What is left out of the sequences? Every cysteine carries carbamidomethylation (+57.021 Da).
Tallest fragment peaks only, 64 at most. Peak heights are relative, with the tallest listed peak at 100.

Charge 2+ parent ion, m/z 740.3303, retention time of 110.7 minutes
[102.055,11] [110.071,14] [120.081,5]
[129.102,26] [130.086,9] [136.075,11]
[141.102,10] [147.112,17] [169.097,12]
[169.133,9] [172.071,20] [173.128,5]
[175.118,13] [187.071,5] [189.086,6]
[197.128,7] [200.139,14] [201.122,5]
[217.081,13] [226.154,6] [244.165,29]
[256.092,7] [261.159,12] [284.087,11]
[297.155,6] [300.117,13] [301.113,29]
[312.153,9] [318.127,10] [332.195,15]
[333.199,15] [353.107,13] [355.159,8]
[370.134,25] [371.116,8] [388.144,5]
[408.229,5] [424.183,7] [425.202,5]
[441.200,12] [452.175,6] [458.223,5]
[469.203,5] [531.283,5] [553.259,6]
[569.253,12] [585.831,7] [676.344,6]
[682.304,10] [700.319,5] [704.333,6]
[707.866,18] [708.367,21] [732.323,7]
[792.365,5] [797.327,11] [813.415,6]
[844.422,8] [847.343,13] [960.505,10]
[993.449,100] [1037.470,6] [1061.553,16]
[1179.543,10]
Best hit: NGESVPVDEQYDK [90%]
PTMs: none | Bond coverage: 9 of 12 | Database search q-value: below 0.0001 | Taxon: Danio rerio | Measured neutral mass: 1478.646 Da | Residues whose order the peaks leave open: N1-G2, P6-V7, Y11-D12
Annotated peaks: 147.112 y1 +K, 425.202 y3 +YD, 553.259 y4 +Q, 682.304 y5 +E, 797.327 y6 +D, 993.449 y8 +PV, 1179.543 y10 +SV, 172.071 b2 +NG, 301.113 b3 +E, 388.144 b4 +S, 129.102 y1-18, 130.086 y1-17, 284.087 b3-17, 370.134 b4-18, 371.116 b4-17, 469.203 b5-18, 312.153 int(PVD), 441.200 int(PVDE), 569.253 int(PVDEQ), 102.055 imm E, 136.075 imm Y

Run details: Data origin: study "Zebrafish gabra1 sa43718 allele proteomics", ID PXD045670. Material from Danio rerio was analysed. Recorded for this sample: material: whole brain homogenate. The protease here was trypsin. Data acquired on Q Exactive.